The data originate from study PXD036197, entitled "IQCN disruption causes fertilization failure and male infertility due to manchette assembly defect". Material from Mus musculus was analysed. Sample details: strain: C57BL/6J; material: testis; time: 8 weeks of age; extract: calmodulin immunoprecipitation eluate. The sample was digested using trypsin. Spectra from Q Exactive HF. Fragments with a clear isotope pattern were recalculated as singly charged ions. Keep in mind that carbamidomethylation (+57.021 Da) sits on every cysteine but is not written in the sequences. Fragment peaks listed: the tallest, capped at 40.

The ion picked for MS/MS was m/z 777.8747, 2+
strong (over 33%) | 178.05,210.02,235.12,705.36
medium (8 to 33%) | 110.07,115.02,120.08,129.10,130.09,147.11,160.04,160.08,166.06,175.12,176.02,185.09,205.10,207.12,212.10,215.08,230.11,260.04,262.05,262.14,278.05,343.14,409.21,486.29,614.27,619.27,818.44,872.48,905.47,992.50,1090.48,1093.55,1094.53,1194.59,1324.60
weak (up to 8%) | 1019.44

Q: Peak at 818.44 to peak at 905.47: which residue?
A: They sit 87.03 apart, and that matches serine (S) (residue mass 87.03).

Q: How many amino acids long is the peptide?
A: Its length is 15 residues.

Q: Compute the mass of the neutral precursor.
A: Computed: 1553.735 Da. Method: (m/z − 1.00728) × 2.

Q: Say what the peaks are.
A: 705.36 is y7, 992.50 is y10, 1194.59 is y12, 905.47 is y9, 1093.55 is y11, 175.12 is y1, 215.08 is b2-H2O, 818.44 is y8, 205.10 is a2, 343.14 is b3-H2O

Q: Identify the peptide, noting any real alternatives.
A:
1. MTQTTSSLSASLGDR - 99%

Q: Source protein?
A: Ig kappa chain V-V region MOPC 173 (P01643), residues 4 to 18; the same sequence is also encoded elsewhere (other genes: 10).

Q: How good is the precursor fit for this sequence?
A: Calc. m/z 777.8750, error -0.4 ppm.

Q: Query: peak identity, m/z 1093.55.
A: What appears at m/z 1093.55 is y11, namely the last 11 residues (TSSLSASLGDR), charge 1+.